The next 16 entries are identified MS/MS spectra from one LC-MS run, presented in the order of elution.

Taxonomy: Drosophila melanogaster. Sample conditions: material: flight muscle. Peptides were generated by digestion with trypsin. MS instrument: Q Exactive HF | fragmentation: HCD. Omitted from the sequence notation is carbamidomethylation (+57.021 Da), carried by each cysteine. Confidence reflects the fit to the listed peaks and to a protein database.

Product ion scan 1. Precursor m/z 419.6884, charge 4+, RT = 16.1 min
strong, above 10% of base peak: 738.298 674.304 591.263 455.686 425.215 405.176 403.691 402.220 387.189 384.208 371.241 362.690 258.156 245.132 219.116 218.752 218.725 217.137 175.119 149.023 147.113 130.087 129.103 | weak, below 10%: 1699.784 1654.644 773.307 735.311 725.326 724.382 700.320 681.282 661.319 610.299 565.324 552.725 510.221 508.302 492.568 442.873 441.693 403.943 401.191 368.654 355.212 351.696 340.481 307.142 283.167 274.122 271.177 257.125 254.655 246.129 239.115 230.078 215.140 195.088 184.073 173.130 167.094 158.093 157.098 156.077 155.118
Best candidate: HEERQDDHGHIM(ox)R - 0.90
Theoretical neutral mass: 1674.7281 Da | Neutral mass: 1674.724 Da | Stretches of unproven order: H1-D7, H8-G9, H10-M12
Ions assigned:
ion	m/z
y1-NH3	158.093
y1	175.119
a2	239.115
y2-CH4SO	258.156
y3-CH4SO	371.241
p-CH4SO 4+	403.691
p-CH4SO 4+ isotope	403.943
b7 2+	455.686
y4-CH4SO	508.302
b9 2+	552.725
y5-CH4SO	565.324

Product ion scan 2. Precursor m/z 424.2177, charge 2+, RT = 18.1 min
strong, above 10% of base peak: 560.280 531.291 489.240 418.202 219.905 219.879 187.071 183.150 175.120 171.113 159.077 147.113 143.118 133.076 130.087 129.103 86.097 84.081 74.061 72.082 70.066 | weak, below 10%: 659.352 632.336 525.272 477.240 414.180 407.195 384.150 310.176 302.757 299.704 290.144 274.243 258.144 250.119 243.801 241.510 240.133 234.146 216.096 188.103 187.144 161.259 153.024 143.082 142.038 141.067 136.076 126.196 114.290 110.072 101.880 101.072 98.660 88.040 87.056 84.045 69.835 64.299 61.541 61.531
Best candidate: NTTIQDR - 0.90
Theoretical neutral mass: 846.4195 Da | Neutral mass: 846.421 Da | Stretches of unproven order: N1-T2
Ions assigned:
ion	m/z
immonium T	74.061
immonium Q-NH3	84.045
immonium L/I	86.097
a1	87.056
immonium D	88.040
y1	175.120
a2	188.103
b2	216.096
y2	290.144
y3	418.202
y4	531.291
y5	632.336

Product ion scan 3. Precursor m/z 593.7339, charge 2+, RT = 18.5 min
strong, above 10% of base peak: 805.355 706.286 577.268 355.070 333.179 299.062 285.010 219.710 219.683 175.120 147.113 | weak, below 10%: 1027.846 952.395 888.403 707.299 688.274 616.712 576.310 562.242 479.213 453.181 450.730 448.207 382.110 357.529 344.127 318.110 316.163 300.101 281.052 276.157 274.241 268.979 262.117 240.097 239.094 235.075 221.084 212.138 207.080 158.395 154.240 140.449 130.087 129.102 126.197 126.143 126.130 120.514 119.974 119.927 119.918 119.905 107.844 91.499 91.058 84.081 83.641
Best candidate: M(ox)SM(ox)VEEDGEK - 0.99
Theoretical neutral mass: 1185.4530 Da | Neutral mass: 1185.453 Da | Stretches of unproven order: M1-S2
Ions assigned:
ion	m/z
immonium K-NH3	84.081
y1-H2O	129.102
y1-NH3	130.087
y1	147.113
a2	207.080
b2	235.075
y2	276.157
b3-CH4SO	318.110
y3	333.179
b3	382.110
y4	448.207
y6-H2O	688.274
y6	706.286
y7	805.355
y8	952.395

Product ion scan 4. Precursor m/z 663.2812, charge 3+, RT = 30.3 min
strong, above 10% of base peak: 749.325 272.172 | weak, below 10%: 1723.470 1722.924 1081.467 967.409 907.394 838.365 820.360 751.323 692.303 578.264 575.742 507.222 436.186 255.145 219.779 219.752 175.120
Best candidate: KYDAEGSSENSAGNAACEK - 0.99
Theoretical neutral mass: 1986.8225 Da | Neutral mass: 1986.822 Da | Stretches of unproven order: K1-S7, C17-K19
Ions assigned:
ion	m/z
y3	436.186
y4	507.222
y11 2+	575.742
y5	578.264
y6	692.303
y7	749.325
b7	751.323
y8	820.360
b8	838.365
y9	907.394
b9	967.409

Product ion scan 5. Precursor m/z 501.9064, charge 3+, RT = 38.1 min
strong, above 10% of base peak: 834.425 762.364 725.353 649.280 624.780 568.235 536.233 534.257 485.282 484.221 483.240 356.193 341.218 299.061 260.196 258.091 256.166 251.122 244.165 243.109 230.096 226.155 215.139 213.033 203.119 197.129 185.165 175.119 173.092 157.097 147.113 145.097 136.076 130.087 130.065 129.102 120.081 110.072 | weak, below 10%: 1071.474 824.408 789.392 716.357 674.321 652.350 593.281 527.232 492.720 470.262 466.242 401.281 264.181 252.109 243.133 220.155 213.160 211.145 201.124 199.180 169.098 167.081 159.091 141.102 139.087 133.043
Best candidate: GVVISCGDHTVM(ox)GR - 0.90
Theoretical neutral mass: 1502.6970 Da | Neutral mass: 1502.697 Da | Stretches of unproven order: G1-V2, S5-D8, H9-G13
Ions assigned:
ion	m/z
immonium H	110.072
a2	129.102
immonium C(cam)	133.043
b2-H2O	139.087
b2	157.097
y1	175.119
b3	256.166
y10-CH4SO 2+	536.233
y10 2+	568.235
y11 2+	624.780
y6-CH4SO	652.350
y12 2+	674.321
y6	716.357
y8-CH4SO	824.408

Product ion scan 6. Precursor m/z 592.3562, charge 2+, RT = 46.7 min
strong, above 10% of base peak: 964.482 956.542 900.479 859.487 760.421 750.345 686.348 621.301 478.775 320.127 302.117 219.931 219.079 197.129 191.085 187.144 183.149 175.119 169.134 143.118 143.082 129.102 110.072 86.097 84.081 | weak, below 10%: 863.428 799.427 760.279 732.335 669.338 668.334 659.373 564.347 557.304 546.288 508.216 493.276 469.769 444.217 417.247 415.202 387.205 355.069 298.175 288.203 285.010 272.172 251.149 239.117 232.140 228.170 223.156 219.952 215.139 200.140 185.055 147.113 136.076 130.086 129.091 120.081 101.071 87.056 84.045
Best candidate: KVPVTLEEIR - 0.99
Theoretical neutral mass: 1182.6972 Da | Neutral mass: 1182.698 Da | Stretches of unproven order: K1-V2
Ions assigned:
ion	m/z
immonium E-H2O	84.045
immonium K-NH3	84.081
immonium L/I	86.097
y1	175.119
b2	228.170
y2	288.203
int. PVT	298.175
y3	417.247
y8-H2O 2+	469.769
y8 2+	478.775
y4	546.288
y5	659.373
y6	760.421
y7	859.487
y8	956.542

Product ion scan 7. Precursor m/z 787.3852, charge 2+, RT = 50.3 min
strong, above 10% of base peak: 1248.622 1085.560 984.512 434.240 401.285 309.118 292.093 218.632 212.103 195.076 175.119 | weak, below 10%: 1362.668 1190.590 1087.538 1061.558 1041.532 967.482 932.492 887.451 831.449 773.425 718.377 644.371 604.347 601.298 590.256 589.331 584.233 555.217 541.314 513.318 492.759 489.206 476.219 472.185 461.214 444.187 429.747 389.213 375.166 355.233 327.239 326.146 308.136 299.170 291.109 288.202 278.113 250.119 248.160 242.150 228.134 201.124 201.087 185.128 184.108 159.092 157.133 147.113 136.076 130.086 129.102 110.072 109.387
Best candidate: NPNYTPNEQDILR - 0.99
Theoretical neutral mass: 1572.7532 Da | Neutral mass: 1572.756 Da | Stretches of unproven order: N1-P2, Q9-D10
Ions assigned:
ion	m/z
immonium Y	136.076
y1	175.119
a2	184.108
b2-NH3	195.076
b2	212.103
int. NY-CO	250.119
int. NY	278.113
y2	288.202
b3-H2O	308.136
b3-NH3	309.118
b3	326.146
int. PNY	375.166
y3	401.285
a4	461.214
b4-NH3	472.185
b4	489.206
y8 2+	492.759
int. PNEQD	584.233
b5	590.256
y5	644.371
y6	773.425
y7	887.451
y8-NH3	967.482
y8	984.512
y9	1085.560
y10	1248.622
y11	1362.668

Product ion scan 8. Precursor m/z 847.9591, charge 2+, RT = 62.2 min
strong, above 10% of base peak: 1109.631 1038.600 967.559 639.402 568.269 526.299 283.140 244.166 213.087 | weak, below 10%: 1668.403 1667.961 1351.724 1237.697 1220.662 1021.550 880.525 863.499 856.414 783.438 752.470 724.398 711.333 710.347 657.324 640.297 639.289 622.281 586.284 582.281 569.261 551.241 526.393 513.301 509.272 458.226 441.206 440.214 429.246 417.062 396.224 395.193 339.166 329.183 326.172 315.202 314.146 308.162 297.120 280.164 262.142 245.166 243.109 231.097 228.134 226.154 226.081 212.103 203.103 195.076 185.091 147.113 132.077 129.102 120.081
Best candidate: ETLNQAASQLLPNAPK - 0.99
Theoretical neutral mass: 1693.8999 Da | Neutral mass: 1693.904 Da | Stretches of unproven order: none
Ions assigned:
ion	m/z
y1-H2O	129.102
y1	147.113
a2	203.103
int. PN	212.103
b2-H2O	213.087
y2-H2O	226.154
int. LN	228.134
b2	231.097
int. NQ	243.109
y2	244.166
int. PNA	283.140
int. NQA	314.146
y3	315.202
b3-H2O	326.172
int. TLN	329.183
int. LPNA	396.224
y4	429.246
b4-H2O	440.214
b4	458.226
y5-NH3	509.272
y5	526.299
b5-H2O	568.269
b5-NH3	569.261
b5	586.284
b6-NH3	640.297
b6	657.324
b7-H2O	710.347
b7-NH3	711.333
y14-NH3 2+	724.398
y7	752.470
y15 2+	783.438
y8-NH3	863.499
y8	880.525
y9	967.559
y10	1038.600
y11	1109.631
y12-NH3	1220.662
y12	1237.697
y13	1351.724

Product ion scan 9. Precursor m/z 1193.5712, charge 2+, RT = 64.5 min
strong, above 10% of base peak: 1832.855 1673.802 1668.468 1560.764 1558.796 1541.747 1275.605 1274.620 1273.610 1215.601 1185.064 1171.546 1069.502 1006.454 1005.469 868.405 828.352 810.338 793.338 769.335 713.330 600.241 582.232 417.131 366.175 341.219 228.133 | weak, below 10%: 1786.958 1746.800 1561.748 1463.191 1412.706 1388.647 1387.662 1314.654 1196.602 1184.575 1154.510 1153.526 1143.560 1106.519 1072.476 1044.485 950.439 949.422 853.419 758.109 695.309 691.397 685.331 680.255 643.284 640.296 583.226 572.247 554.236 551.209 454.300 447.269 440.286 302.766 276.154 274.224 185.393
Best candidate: EGFEHLDPFVPIHVENYTDK - 0.90
Theoretical neutral mass: 2385.1277 Da | Neutral mass: 2385.128 Da | Stretches of unproven order: E1-H5, P8-F9, P11-I12, N16-K20
Ions assigned:
ion	m/z
int. HLD	366.175
int. VPIH	447.269
a5	572.247
b5-H2O	582.232
b5	600.241
y5	640.296
a6	685.331
int. PFVPIH	691.397
b6-H2O	695.309
b6	713.330
y6	769.335
b7-H2O	810.338
b7	828.352
y7	868.405
y8	1005.469
a9	1044.485
b9	1072.476
b10-H2O	1153.526
b10	1171.546
p-H2O 2+	1184.575
p-NH3 2+	1185.064
y10	1215.601
y11	1314.654
y13-NH3	1541.747
y13	1558.796
y14	1673.802

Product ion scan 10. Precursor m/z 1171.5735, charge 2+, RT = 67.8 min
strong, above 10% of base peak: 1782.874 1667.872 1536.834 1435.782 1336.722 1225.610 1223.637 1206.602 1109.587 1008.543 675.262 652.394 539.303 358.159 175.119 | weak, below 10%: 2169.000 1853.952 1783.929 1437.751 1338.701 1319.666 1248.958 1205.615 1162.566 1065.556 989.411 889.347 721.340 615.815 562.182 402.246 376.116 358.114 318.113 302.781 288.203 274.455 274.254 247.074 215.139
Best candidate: IEDMADMTVLNTPCVLHNLR - 0.99
Theoretical neutral mass: 2341.1229 Da | Neutral mass: 2341.132 Da | Stretches of unproven order: I1-D3, P13-V15
Ions assigned:
ion	m/z
y1	175.119
a2	215.139
int. DM	247.074
y2	288.203
int. DMA	318.113
b3	358.159
int. EDM	376.116
y3	402.246
y4	539.303
y5	652.394
b6	675.262
int. PCVLHN	721.340
b8-H2O	889.347
y8	1008.543
y9	1109.587
p-H2O 2+	1162.566
y10-H2O	1205.615
y10-NH3	1206.602
y10	1223.637
y11-NH3	1319.666
y11	1336.722
y12	1435.782
y13	1536.834
y14	1667.872
y15	1782.874
y16	1853.952

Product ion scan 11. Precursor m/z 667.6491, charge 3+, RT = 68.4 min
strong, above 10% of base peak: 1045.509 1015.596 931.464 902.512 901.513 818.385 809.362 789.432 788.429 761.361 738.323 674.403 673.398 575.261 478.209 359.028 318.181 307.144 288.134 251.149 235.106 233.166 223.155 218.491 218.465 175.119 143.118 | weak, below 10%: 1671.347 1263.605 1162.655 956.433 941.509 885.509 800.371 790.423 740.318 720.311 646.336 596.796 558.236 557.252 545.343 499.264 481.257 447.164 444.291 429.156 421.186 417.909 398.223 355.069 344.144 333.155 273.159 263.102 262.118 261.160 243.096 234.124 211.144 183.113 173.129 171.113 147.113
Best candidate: HIFTFDGLNFAYPGNCK - 0.99
Theoretical neutral mass: 1999.9251 Da | Neutral mass: 1999.925 Da | Stretches of unproven order: H1-I2
Ions assigned:
ion	m/z
int. GL-CO	143.118
y1	147.113
int. GL	171.113
a2	223.155
int. IF-CO	233.166
int. NF-CO	234.124
int. AY	235.106
b2	251.149
int. IF	261.160
int. NF	262.118
int. FD	263.102
y5 2+	288.134
y2	307.144
int. NFA	333.155
b3	398.223
y3	421.186
int. PGNC	429.156
y4	478.209
b4-H2O	481.257
b4	499.264
y5-NH3	558.236
y5	575.261
b10 2+	596.796
b5	646.336
y6	738.323
b6	761.361
b7-H2O	800.371
y7	809.362
b7	818.385
b8	931.464
y8	956.433
b9	1045.509
b11	1263.605

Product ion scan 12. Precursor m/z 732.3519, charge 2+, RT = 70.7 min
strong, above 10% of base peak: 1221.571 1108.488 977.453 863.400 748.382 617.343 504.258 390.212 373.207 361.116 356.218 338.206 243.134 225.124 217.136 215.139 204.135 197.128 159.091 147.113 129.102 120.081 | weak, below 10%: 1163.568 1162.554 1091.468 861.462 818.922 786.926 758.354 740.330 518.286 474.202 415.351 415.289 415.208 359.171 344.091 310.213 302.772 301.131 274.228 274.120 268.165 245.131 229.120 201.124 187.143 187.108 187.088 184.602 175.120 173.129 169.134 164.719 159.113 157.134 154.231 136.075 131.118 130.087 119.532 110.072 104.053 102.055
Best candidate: ELIMNDMLNWGK - 0.99
Theoretical neutral mass: 1462.6949 Da | Neutral mass: 1462.689 Da | Stretches of unproven order: E1-L2
Ions assigned:
ion	m/z
a1	102.055
immonium M	104.053
y1-H2O	129.102
y1-NH3	130.087
y1	147.113
immonium W	159.091
y2-NH3	187.108
y2	204.135
a2	215.139
int. IM-CO	217.136
b2-H2O	225.124
b2	243.134
int. IM	245.131
int. NW	301.131
b3-H2O	338.206
b3	356.218
int. MND	361.116
y3	390.212
int. IMND	474.202
y4	504.258
y5	617.343
y6	748.382
y7	863.400
y8	977.453
y9-NH3	1091.468
y9	1108.488
y10	1221.571

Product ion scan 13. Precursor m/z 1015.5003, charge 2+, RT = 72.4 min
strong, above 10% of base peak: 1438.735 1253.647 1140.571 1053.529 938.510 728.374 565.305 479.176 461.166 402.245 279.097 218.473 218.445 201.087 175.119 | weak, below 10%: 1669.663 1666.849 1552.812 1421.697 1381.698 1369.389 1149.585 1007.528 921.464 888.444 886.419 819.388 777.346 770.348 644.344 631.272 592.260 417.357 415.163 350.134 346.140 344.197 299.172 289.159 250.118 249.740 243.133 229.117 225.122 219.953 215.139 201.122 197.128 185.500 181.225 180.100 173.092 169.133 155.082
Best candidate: EAYDIGQLSDPIYYLNR - 0.99
Theoretical neutral mass: 2028.9793 Da | Neutral mass: 2028.986 Da | Stretches of unproven order: E1-A2, P11-I12
Ions assigned:
ion	m/z
a2	173.092
y1	175.119
b2	201.087
int. LS	201.122
int. DI	229.117
int. YD	279.097
y2	289.159
int. IGQ	299.172
b3-H2O	346.140
int. AYD	350.134
y3	402.245
b4-H2O	461.166
b4	479.176
y4	565.305
b5	592.260
b6-H2O	631.272
y5	728.374
b7	777.346
y7	938.510
y8	1053.529
y9	1140.571
y10	1253.647
y11	1381.698
y12-NH3	1421.697
y12	1438.735
y14	1666.849

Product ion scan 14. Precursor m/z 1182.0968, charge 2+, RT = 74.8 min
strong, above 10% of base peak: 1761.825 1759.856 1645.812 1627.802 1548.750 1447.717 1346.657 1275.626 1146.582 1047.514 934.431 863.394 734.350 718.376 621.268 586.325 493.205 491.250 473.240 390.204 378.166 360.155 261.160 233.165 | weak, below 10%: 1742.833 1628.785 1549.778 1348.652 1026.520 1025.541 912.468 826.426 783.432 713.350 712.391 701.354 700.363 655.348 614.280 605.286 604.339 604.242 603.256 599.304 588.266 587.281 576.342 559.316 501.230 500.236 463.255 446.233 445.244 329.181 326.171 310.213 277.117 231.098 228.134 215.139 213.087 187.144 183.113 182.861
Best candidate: IFETINPTTAEVIAEIQCADK - 0.99
Theoretical neutral mass: 2362.1726 Da | Neutral mass: 2362.179 Da | Stretches of unproven order: I1-F2, C18-K21
Ions assigned:
ion	m/z
int. TI-CO	187.144
int. ET-H2O	213.087
int. TI	215.139
int. IN	228.134
int. ET	231.098
a2	233.165
b2	261.160
int. FE	277.117
int. TIN	329.181
int. FET-H2O	360.155
int. FET	378.166
b3	390.204
a4	463.255
b4-H2O	473.240
b4	491.250
y4	493.205
int. PTTAE	500.236
a5	576.342
b5-H2O	586.325
int. PTTAEV	599.304
y5-H2O	603.256
y5-NH3	604.242
b5	604.339
y5	621.268
b6-H2O	700.363
b6-NH3	701.354
b6	718.376
y6	734.350
y7	863.394
y8	934.431
y9	1047.514
y10	1146.582
y11	1275.626
y12	1346.657
y13	1447.717
y14	1548.750
y15-H2O	1627.802
y15-NH3	1628.785
y15	1645.812
y16-NH3	1742.833
y16	1759.856

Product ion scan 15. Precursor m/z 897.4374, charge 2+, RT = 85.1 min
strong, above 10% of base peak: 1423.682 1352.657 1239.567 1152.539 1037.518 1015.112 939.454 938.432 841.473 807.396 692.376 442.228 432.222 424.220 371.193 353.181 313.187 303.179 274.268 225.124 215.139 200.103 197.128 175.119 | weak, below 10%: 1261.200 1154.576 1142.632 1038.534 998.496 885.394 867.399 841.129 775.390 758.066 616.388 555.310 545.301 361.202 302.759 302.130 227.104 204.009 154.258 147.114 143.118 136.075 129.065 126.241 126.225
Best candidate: EIQALSDVMDFLEQR - 0.99
Theoretical neutral mass: 1792.8665 Da | Neutral mass: 1792.860 Da | Stretches of unproven order: E1-Q3
Ions assigned:
ion	m/z
y1	175.119
int. QA	200.103
a2	215.139
b2-H2O	225.124
y2	303.179
int. IQA	313.187
b3-H2O	353.181
b3	371.193
b4-H2O	424.220
y3	432.222
b4	442.228
y4	545.301
b5	555.310
y5	692.376
y6	807.396
y7	938.432
y8	1037.518
y9	1152.539
y10	1239.567
y11	1352.657
y12	1423.682

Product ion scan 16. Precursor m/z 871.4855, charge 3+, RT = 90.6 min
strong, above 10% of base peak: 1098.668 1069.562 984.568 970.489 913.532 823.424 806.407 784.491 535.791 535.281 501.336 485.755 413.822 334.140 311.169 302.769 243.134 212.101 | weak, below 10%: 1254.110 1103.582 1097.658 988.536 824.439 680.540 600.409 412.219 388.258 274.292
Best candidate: QALEAPNVFVFGELLAEPSVLQLK - 0.90
Theoretical neutral mass: 2611.4261 Da | Neutral mass: 2611.435 Da | Stretches of unproven order: Q1-V8, F11-L14, P18-S19, Q22-K24
Ions assigned:
ion	m/z
int. PN	212.101
int. LE	243.134
int. PNV	311.169
int. FGE	334.140
y3	388.258
y4	501.336
y5	600.409
y7	784.491
b8-NH3	806.407
b8	823.424
y8	913.532
b9	970.489
y9	984.568
b10	1069.562
y10	1097.658